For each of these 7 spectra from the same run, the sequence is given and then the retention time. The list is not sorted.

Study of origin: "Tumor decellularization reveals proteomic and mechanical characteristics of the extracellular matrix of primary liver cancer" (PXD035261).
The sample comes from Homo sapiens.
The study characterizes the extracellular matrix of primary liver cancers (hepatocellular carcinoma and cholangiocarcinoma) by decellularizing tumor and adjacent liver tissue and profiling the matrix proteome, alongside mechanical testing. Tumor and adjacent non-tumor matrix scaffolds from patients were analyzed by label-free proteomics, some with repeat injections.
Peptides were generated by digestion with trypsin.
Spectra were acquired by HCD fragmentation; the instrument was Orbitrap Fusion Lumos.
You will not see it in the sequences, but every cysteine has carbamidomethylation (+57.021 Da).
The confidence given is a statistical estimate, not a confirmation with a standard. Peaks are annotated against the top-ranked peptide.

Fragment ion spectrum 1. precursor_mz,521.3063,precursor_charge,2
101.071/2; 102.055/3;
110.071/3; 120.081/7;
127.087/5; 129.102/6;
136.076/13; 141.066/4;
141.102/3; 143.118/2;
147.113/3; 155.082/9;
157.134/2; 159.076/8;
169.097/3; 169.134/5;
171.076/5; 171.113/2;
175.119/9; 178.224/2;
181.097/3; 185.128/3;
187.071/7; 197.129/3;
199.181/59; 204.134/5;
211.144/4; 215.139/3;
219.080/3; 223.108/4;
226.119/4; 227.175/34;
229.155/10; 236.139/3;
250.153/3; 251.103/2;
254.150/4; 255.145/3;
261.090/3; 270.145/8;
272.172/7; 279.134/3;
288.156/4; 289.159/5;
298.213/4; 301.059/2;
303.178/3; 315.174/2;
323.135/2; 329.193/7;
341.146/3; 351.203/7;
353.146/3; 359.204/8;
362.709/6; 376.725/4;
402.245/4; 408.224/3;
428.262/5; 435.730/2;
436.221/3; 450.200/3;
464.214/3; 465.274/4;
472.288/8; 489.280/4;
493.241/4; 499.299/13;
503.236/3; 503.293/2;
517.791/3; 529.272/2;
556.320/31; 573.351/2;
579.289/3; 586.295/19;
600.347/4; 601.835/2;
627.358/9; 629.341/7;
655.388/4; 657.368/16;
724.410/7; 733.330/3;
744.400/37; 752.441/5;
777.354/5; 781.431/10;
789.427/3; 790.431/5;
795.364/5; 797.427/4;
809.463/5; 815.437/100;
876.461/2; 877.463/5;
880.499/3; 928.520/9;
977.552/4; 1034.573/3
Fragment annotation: [(175.119, "y_1 +R"), (272.172, "y_2 +P"), (359.204, "y_3 +S"), (472.288, "y_4 +L"), (600.347, "y_5 +Q"), (657.368, "y_6 +G"), (744.400, "y_7 +S"), (815.437, "y_8 +A"), (408.224, "y_8^2+"), (928.520, "y_9 +L"), (227.175, "b_2 +LL"), (298.213, "b_3 +A"), (255.145, "y_2-NH3"), (797.427, "y_8-H2O"), (199.181, "a_2"), (141.066, "int. AS-H2O"), (157.134, "int. LA-CO"), (159.076, "int. AS"), (185.128, "int. LA"), (101.071, "Imm-Q")]
Match: LLASGQLSPR - 99%
Eluted at 30.8 min

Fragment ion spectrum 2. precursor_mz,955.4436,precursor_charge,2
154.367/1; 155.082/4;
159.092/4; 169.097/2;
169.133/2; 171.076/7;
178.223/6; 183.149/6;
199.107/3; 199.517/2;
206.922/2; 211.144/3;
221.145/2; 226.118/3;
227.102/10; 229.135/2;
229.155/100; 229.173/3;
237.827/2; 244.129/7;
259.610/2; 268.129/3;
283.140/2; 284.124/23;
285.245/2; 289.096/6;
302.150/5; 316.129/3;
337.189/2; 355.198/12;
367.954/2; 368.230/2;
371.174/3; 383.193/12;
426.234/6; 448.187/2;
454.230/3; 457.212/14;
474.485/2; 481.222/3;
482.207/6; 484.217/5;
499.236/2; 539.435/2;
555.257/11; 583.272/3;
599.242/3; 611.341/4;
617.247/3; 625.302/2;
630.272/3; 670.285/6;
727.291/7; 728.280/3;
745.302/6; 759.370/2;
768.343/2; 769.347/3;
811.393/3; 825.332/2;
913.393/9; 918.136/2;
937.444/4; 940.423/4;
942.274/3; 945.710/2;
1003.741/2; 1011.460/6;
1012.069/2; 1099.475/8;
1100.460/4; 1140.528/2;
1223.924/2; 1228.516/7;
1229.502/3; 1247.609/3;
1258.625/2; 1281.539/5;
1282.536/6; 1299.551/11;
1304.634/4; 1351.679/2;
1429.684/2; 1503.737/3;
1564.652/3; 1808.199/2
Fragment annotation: [(229.155, "y_2 +PI"), (611.341, "y_6"), (289.096, "b_2 +QC"), (499.236, "b_4 +PI"), (630.272, "b_5 +M"), (745.302, "b_6 +D"), (913.393, "b_8 +PA"), (1099.475, "b_9 +W"), (1228.516, "b_10 +E"), (1299.551, "b_11 +A"), (211.144, "y_2-H2O"), (481.222, "b_4-H2O"), (482.207, "b_4-NH3"), (727.291, "b_6-H2O"), (728.280, "b_6-NH3"), (825.332, "b_7-NH3"), (1281.539, "b_11-H2O"), (1282.536, "b_11-NH3"), (1564.652, "b_14-H2O"), (169.097, "int. PA"), (199.107, "int. PE-CO"), (227.102, "int. PE"), (284.124, "int. DPA"), (316.129, "int. WE"), (371.174, "int. CPI"), (383.193, "int. PEGV"), (457.212, "int. PIMD"), (484.217, "int. PAWE"), (555.257, "int. PAWEA"), (625.302, "int. PIMDPA"), (159.092, "Imm-W")]
Match: QCPIMDPAWEAPEGVPI - 99%
Eluted at 56.1 min

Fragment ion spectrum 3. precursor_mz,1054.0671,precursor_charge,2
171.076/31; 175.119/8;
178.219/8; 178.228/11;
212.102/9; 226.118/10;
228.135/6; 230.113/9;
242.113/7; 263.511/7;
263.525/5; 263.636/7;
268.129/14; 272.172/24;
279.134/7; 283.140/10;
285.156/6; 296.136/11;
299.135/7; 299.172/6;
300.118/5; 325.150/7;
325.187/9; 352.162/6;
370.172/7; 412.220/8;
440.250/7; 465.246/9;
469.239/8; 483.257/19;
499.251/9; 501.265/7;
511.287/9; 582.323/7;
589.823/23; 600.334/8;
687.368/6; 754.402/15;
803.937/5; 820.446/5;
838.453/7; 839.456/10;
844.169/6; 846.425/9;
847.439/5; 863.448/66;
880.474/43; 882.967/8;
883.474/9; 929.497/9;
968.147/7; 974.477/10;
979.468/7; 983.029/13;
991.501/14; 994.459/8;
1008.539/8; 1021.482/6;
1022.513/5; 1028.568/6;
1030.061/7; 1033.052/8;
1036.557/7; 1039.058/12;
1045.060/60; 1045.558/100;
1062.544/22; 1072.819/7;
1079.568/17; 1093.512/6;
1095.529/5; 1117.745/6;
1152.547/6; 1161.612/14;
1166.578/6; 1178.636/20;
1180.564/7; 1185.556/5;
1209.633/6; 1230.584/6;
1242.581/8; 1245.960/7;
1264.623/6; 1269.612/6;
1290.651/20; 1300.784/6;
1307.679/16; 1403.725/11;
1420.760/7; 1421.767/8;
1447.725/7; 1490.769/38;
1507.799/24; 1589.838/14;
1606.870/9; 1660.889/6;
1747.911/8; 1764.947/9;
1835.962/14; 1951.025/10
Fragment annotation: [(175.119, "y_1 +R"), (272.172, "y_2 +P"), (880.474, "y_8"), (1008.539, "y_9 +Q"), (1079.568, "y_10 +A"), (1178.636, "y_11 +V"), (589.823, "y_11^2+"), (1307.679, "y_12 +E"), (1420.760, "y_13 +L"), (1507.799, "y_14 +S"), (754.402, "y_14^2+"), (1606.870, "y_15 +V"), (803.937, "y_15^2+"), (839.456, "y_16^2+ +A"), (1764.947, "y_17 +S"), (882.967, "y_17^2+"), (983.029, "y_19^2+ +SI"), (230.113, "b_3 +AAS"), (501.265, "b_6 +ISA"), (600.334, "b_7 +V"), (687.368, "b_8 +S"), (929.497, "b_10 +LE"), (1028.568, "b_11 +V"), (1835.962, "b_19"), (863.448, "y_8-NH3"), (991.501, "y_9-NH3"), (1062.544, "y_10-NH3"), (1161.612, "y_11-NH3"), (1290.651, "y_12-NH3"), (1403.725, "y_13-NH3"), (1490.769, "y_14-NH3"), (1589.838, "y_15-NH3"), (1660.889, "y_16-NH3"), (1747.911, "y_17-NH3"), (212.102, "b_3-H2O"), (325.187, "b_4-H2O"), (412.220, "b_5-H2O"), (483.257, "b_6-H2O"), (582.323, "b_7-H2O"), (1045.060, "parent-H2O^2+"), (1045.558, "parent-NH3^2+"), (226.118, "int. QP"), (242.113, "int. GPS"), (283.140, "int. QPG"), (299.135, "int. PSN"), (299.172, "int. VAQ"), (883.474, "y_17^2+ 13C"), (1421.767, "y_13 13C")]
Match: AASISAVSLEVAQPGPSNRPR - 99%
Eluted at 37.5 min

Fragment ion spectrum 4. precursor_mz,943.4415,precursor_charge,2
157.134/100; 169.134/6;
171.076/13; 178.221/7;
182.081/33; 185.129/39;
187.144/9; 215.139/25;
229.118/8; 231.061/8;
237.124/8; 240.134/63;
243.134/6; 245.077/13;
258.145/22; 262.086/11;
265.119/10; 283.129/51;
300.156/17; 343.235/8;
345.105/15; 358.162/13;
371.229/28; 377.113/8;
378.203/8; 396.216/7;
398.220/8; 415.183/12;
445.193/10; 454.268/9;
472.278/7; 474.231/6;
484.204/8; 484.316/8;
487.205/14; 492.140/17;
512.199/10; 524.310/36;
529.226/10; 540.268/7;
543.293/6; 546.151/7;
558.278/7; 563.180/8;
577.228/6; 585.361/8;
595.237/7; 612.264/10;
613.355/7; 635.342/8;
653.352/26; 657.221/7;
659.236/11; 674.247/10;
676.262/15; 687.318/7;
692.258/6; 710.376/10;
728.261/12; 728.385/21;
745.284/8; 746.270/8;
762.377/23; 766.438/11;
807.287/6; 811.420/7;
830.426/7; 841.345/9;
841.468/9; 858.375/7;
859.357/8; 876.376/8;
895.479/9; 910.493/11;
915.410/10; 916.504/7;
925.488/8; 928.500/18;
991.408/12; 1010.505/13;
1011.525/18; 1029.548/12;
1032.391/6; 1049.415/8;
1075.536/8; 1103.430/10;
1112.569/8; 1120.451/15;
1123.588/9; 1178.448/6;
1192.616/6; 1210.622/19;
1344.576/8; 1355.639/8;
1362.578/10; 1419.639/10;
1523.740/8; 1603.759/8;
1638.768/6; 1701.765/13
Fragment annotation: [(182.081, "y_1 +Y"), (283.129, "y_2 +T"), (396.216, "y_3 +L"), (524.310, "y_4 +K"), (653.352, "y_5 +E"), (766.438, "y_6 +I"), (895.479, "y_7 +E"), (1010.505, "y_8 +D"), (1123.588, "y_9 +L"), (1210.622, "y_10 +S"), (1701.765, "y_14"), (185.129, "b_2 +AI"), (300.156, "b_3 +D"), (415.183, "b_4 +D"), (529.226, "b_5 +N"), (676.262, "b_6 +M[Oxidation]"), (876.376, "b_8 +SL"), (991.408, "b_9 +D"), (1120.451, "b_10 +E"), (1362.578, "b_12 +IE"), (1603.759, "b_14 +KL"), (265.119, "y_2-H2O"), (378.203, "y_3-H2O"), (635.342, "y_5-H2O"), (1192.616, "y_10-H2O"), (512.199, "b_5-NH3"), (612.264, "b_6-CH4SO"), (659.236, "b_6-NH3"), (745.284, "b_7-H2O"), (746.270, "b_7-NH3"), (858.375, "b_8-H2O"), (859.357, "b_8-NH3"), (1103.430, "b_10-NH3"), (1344.576, "b_12-H2O"), (157.134, "a_2"), (187.144, "int. LT-CO"), (215.139, "int. LT"), (229.118, "int. ID"), (231.061, "int. DD"), (240.134, "int. EK-H2O"), (243.134, "int. EI"), (245.077, "int. DE"), (258.145, "int. EK"), (262.086, "int. NM[Oxidation]"), (343.235, "int. KLT"), (345.105, "int. DDN"), (358.162, "int. LDE"), (371.229, "int. IEK"), (377.113, "int. DNM[Oxidation]"), (445.193, "int. SLDE"), (472.278, "int. EKLT"), (484.316, "int. IEKL"), (487.205, "int. DEIE"), (492.140, "int. DDNM[Oxidation]")]
Match: AIDDNM[Oxidation]SLDEIEKLTY - 99%
Eluted at 48.7 min

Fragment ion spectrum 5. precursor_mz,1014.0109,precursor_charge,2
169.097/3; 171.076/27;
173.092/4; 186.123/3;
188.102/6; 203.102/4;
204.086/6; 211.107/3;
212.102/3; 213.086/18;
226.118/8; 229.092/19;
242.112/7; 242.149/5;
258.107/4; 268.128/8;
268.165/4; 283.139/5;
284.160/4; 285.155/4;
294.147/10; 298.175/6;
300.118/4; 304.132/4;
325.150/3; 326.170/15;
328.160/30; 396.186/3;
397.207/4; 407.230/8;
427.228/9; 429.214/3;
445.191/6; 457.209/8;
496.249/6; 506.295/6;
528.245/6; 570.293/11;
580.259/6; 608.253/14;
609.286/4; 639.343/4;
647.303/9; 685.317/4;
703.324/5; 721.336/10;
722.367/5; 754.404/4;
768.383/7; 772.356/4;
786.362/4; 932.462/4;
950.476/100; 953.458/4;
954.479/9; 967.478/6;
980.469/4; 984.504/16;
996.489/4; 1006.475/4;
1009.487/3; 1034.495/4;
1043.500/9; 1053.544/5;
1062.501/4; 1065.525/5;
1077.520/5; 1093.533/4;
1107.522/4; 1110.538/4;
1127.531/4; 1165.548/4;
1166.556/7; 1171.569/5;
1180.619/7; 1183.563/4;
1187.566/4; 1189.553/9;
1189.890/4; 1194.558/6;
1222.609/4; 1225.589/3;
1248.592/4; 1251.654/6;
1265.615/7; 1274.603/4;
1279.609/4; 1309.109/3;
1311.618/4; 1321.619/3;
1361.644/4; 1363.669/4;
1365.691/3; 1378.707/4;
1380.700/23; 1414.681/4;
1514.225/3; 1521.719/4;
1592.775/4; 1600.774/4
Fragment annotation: [(647.303, "y_6"), (1043.500, "y_10"), (1414.681, "y_13 +NKE"), (1600.774, "y_15 +SV"), (229.092, "b_2 +NN"), (328.160, "b_3 +V"), (427.228, "b_4 +V"), (984.504, "b_9"), (1180.619, "b_11 +PV"), (1251.654, "b_12 +A"), (1380.700, "b_13 +E"), (1592.775, "b_15 +PD"), (954.479, "b_18^2+ +IMA"), (173.092, "y_2-H2O"), (304.132, "y_3-H2O"), (496.249, "b_5-H2O"), (967.478, "b_9-NH3"), (1363.669, "b_13-NH3"), (268.165, "int. PVA"), (326.170, "int. EPV"), (397.207, "int. EPVA"), (457.209, "int. PDIM"), (528.245, "int. PDIMA"), (609.286, "int. PVAEPD")]
Match: NNVVSVNKEPVAEPDIMAT - 99%
Eluted at 39.8 min

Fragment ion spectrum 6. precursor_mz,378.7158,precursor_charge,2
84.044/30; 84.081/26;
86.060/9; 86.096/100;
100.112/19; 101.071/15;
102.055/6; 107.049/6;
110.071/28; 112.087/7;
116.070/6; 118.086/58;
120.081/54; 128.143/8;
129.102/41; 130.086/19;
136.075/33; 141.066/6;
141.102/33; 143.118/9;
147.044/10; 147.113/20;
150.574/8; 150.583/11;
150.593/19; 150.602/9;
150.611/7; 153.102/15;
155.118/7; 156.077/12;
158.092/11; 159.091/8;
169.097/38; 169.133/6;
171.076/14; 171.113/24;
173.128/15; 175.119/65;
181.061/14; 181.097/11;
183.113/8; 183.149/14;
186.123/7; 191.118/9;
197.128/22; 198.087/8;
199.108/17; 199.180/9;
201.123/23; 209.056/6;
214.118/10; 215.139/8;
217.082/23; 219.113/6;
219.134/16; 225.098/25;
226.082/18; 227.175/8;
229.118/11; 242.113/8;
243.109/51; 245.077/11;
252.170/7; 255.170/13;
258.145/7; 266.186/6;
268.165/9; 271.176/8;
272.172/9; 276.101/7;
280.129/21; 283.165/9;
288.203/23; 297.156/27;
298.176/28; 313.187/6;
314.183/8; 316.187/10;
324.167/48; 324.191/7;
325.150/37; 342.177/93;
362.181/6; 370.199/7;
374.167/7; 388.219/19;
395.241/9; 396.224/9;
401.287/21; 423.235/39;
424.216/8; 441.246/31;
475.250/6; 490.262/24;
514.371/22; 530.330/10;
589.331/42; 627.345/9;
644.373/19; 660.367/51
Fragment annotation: [(118.086, "y_1 +V"), (219.134, "y_2 +T"), (316.187, "y_3 +P"), (243.109, "b_2 +QN"), (342.177, "b_3 +V"), (441.246, "b_4 +V"), (201.123, "y_2-H2O"), (298.176, "y_3-H2O"), (225.098, "b_2-H2O"), (226.082, "b_2-NH3"), (324.167, "b_3-H2O"), (325.150, "b_3-NH3"), (423.235, "b_4-H2O"), (424.216, "b_4-NH3"), (101.071, "a_1"), (314.183, "a_3"), (370.199, "parent-NH3^2+"), (313.187, "int. NVV"), (84.044, "Imm-Q-NH3")]
Match: QNVVPTV - 98%
Eluted at 35.6 min

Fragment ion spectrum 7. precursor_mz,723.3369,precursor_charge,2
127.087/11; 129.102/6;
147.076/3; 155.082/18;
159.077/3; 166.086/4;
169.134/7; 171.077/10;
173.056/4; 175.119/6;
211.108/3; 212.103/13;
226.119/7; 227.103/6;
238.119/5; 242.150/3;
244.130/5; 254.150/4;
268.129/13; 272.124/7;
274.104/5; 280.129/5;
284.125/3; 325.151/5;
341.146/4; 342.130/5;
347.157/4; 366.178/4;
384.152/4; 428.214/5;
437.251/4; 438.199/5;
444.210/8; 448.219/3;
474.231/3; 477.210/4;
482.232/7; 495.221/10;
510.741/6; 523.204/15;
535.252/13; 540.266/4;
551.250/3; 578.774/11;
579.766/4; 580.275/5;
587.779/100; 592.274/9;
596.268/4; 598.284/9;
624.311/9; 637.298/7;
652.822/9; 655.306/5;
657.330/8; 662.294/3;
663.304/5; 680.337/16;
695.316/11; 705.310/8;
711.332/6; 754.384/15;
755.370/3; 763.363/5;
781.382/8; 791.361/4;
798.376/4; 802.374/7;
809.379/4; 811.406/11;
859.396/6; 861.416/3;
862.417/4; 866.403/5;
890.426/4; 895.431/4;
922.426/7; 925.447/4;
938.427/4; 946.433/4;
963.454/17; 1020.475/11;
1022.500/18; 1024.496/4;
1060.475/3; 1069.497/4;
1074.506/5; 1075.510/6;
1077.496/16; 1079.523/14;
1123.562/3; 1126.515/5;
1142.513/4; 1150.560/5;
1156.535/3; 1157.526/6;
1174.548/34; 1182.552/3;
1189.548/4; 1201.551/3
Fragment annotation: [(166.086, "y_1 +F"), (280.129, "y_3 +GG"), (680.337, "y_7"), (809.379, "y_8 +E"), (866.403, "y_9 +G"), (963.454, "y_10 +P"), (482.232, "y_10^2+"), (1020.475, "y_11 +G"), (510.741, "y_11^2+"), (1077.496, "y_12 +G"), (1174.548, "y_13 +P"), (587.779, "y_13^2+"), (173.056, "b_2 +DG"), (272.124, "b_3 +V"), (580.275, "b_7"), (637.298, "b_8 +G"), (663.304, "y_7-NH3"), (791.361, "y_8-H2O"), (946.433, "y_10-NH3"), (1060.475, "y_12-NH3"), (1156.535, "y_13-H2O"), (1157.526, "y_13-NH3"), (578.774, "y_13-H2O^2+"), (244.130, "a_3"), (212.103, "int. PGG"), (254.150, "int. GVP"), (284.125, "int. PGE"), (341.146, "int. GPGE"), (366.178, "int. PGGPG"), (495.221, "int. PGGPGE")]
Match: DGVPGGPGETGKNGGF - 99%
Eluted at 31.4 min